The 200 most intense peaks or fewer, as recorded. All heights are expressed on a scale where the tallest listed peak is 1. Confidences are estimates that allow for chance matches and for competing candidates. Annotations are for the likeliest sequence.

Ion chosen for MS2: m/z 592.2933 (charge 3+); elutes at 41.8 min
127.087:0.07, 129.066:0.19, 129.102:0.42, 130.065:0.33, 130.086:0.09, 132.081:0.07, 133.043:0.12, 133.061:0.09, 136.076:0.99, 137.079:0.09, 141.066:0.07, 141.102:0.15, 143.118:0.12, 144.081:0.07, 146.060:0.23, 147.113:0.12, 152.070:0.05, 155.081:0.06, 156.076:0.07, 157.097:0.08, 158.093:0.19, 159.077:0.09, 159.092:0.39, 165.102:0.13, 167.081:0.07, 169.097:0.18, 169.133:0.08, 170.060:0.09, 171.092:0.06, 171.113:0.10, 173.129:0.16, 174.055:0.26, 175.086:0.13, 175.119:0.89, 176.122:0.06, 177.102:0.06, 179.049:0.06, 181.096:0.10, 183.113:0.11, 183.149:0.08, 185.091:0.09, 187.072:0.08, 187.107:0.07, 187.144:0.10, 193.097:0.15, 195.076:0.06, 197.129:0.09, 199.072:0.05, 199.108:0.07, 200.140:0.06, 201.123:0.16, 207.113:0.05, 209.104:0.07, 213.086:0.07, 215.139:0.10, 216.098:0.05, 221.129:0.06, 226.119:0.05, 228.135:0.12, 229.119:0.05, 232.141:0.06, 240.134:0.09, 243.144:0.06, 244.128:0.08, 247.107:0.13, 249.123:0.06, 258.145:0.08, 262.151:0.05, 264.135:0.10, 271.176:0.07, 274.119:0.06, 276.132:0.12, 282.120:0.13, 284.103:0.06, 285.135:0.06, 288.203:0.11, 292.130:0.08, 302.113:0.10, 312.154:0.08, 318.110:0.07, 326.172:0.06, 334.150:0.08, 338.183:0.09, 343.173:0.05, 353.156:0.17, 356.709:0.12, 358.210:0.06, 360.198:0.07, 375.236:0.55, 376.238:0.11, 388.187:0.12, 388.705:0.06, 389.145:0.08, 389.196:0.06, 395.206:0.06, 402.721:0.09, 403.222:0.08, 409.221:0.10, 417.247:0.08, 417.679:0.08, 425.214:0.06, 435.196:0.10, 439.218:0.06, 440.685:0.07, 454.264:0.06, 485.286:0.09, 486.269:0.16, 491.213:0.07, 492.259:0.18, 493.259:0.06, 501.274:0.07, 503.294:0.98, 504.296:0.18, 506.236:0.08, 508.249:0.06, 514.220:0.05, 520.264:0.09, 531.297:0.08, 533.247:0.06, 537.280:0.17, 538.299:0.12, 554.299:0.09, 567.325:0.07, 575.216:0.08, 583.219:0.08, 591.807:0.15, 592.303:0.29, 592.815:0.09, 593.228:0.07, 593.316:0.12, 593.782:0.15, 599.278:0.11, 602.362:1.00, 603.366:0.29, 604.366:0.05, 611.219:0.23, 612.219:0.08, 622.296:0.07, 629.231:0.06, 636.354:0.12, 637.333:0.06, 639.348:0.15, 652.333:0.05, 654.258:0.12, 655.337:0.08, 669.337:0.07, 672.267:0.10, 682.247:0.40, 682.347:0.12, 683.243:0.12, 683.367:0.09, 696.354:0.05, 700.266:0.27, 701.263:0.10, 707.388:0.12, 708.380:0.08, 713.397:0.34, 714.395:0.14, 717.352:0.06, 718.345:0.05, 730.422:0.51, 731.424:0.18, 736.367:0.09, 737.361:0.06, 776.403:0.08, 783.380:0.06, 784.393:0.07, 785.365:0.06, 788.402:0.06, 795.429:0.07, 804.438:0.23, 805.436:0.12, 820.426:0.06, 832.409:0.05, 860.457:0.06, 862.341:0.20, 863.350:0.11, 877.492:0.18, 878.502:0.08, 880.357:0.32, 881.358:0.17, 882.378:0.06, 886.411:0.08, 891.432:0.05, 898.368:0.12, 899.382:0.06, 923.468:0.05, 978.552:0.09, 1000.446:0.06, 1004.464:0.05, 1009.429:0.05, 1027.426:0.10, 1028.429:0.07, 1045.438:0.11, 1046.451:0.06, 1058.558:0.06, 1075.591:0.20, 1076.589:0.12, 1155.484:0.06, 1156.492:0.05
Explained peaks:
* 141.102 = int(AP-CO)
* 158.093 = y1-NH3
* 159.092 = Imm-W
* 169.097 = int(AP)
* 171.113 = int(PT-CO)
* 173.129 = int(SI-CO)
* 175.119 = y1
* 176.122 = y1 13C
* 181.096 = int(PT-H2O)
* 183.113 = int(SI-H2O)
* 199.108 = int(PT)
* 200.140 = int(QV-CO)
* 201.123 = int(SI)
* 209.104 = int(HA)
* 216.098 = int(QS)
* 221.129 = int(TF-CO)
* 228.135 = int(QV)
* 243.144 = y4-H2O++
* 249.123 = int(TF)
* 271.176 = y2-NH3
* 276.132 = int(FQ)
* 282.120 = int(GSH)
* 288.203 = y2
* 353.156 = int(GSHA)
* 356.709 = y6-H2O++
* 358.210 = y3-NH3
* 375.236 = y3
* 376.238 = y3 13C
* 440.685 = b8-H2O++
* 485.286 = y4-H2O
* 486.269 = y4-NH3
* 503.294 = y4
* 504.296 = y4 13C
* 514.220 = b9-H2O++
* 538.299 = y9++
* 602.362 = y5
* 603.366 = y5 13C
* 604.366 = y5 13C2
* 611.219 = b5-H2O
* 612.219 = b5-H2O 13C
* 629.231 = b5
* 700.266 = b6
* 701.263 = b6 13C
* 713.397 = y6-NH3
* 714.395 = y6-NH3 13C
* 730.422 = y6
* 731.424 = y6 13C
* 860.457 = y7-NH3
* 877.492 = y7
* 878.502 = y7 13C
* 880.357 = b8-H2O
* 881.358 = b8-H2O 13C
* 898.368 = b8
* 1027.426 = b9-H2O
* 1028.429 = b9-H2O 13C
* 1045.438 = b9
* 1058.558 = y9-NH3
* 1075.591 = y9
* 1076.589 = y9 13C
* 1155.484 = b10-H2O
* 1156.492 = b10-H2O 13C
Matches:
1) EW(diox)GSHAPTFQVQSIR (0.85)
Mass error: +8.2 ppm | Backbone bonds with an ion: 9 of 14 | Protein match: Beta-crystallin A4 (CRYBA4, P53673) | Location: 178-192 | Species: Homo sapiens | Order not fixed by the main ion series: E1-H5, P7-T8

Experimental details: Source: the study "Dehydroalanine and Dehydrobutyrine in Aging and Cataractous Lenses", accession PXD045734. Material from Homo sapiens was analysed. The sample: material: lens fiber cells; extract: urea-insoluble fraction; lens region: inner nucleus. Proteolysis was carried out with trypsin. Run on Q Exactive, fragmented with HCD.